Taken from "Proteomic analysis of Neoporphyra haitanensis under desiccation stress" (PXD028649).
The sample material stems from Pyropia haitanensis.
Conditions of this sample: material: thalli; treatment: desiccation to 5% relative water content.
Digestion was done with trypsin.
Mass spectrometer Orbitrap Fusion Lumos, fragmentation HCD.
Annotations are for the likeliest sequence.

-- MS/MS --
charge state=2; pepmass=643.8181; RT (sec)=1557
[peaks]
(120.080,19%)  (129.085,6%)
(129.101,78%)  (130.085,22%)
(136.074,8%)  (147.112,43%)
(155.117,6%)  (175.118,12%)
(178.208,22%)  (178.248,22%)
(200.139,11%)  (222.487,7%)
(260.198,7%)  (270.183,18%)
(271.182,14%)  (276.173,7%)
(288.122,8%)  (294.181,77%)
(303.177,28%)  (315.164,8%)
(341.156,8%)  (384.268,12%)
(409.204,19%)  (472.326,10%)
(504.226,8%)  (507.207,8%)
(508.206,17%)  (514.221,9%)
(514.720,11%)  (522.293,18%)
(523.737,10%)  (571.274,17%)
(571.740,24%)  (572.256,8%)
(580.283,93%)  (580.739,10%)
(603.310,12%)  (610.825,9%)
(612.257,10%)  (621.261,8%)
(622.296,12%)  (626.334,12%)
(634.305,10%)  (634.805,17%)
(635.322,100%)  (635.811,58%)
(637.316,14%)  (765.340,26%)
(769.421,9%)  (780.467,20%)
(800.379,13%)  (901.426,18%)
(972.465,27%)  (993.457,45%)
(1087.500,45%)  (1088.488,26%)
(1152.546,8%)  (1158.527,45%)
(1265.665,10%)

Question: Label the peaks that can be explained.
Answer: imm. F (120.080), y1-H2O (129.101), y1-NH3 (130.085), imm. Y (136.074), y1 (147.112), b2 (200.139), y2 (294.181), b3 (315.164), y3 (409.204), YDLD internal (507.207), y4 (522.293), precursor-H2O^2+ (634.805), y5 (637.316), b7 (765.340), y6 (800.379), y7 (901.426), y8 (972.465), b9 (993.457), y9 (1087.500), y10 (1158.527)

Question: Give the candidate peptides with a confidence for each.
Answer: KADATYDLDFK (prob. 99%)

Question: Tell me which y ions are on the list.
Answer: y1, y2, y3, y4, y5, y6, y7, y8, y9 and y10.

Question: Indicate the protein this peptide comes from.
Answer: Uncharacterized protein (I4F81_006518, A0ACC3C1X4, Pyropia yezoensis), residues 269 to 279.

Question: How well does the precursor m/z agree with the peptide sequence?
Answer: The calculated m/z equals 643.8168; accordingly, the error equals +2.0 ppm.

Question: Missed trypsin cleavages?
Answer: 1 found, after K1.